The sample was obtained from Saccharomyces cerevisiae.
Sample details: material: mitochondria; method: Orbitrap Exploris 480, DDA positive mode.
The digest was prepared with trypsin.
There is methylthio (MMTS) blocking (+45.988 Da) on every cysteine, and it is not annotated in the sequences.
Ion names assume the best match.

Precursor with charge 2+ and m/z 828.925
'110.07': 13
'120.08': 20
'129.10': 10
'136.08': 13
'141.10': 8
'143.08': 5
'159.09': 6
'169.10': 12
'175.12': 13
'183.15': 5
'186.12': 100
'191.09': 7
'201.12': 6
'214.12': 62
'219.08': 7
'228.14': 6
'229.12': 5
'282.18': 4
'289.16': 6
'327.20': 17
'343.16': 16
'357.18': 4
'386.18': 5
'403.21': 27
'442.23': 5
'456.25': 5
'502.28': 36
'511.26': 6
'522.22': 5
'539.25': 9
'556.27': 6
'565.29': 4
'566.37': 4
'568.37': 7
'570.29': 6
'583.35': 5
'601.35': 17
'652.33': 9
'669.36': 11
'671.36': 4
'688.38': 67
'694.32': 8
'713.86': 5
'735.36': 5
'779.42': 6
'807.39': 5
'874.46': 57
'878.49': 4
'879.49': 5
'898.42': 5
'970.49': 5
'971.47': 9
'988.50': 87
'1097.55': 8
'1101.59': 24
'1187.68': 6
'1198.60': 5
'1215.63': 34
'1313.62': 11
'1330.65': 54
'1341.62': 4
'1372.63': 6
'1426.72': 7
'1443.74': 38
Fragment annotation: 159.09 -> immonium W, 175.12 -> y1+, 186.12 -> a2+, 201.12 -> int(LD-CO), 214.12 -> b2+, 228.14 -> int(NL), 229.12 -> int(LD), 289.16 -> y2+, 327.20 -> b3+, 343.16 -> int(LDN), 386.18 -> y3-NH3+, 403.21 -> y3+, 442.23 -> b4+, 456.25 -> int(LDNL), 502.28 -> y4+, 539.25 -> b5-NH3+, 556.27 -> b5+, 601.35 -> y5+, 652.33 -> b6-NH3+, 669.36 -> b6+, 671.36 -> y6-NH3+, 688.38 -> y6+, 713.86 -> y12-NH3++, 874.46 -> y7+, 970.49 -> y8-H2O+, 971.47 -> y8-NH3+, 988.50 -> y8+, 1101.59 -> y9+, 1198.60 -> y10-NH3+, 1215.63 -> y10+, 1313.62 -> y11-NH3+, 1330.65 -> y11+, 1426.72 -> y12-NH3+, 1443.74 -> y12+
Best match: NVLDNLNWSVVNNR
Estimated probability: 99%
Runners-up: none close
Elemental formula: C71H113N23O23
Theoretical neutral mass: 1655.8380 Da
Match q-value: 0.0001
Organism: Saccharomyces cerevisiae
Residues the ladder does not order: N1-V2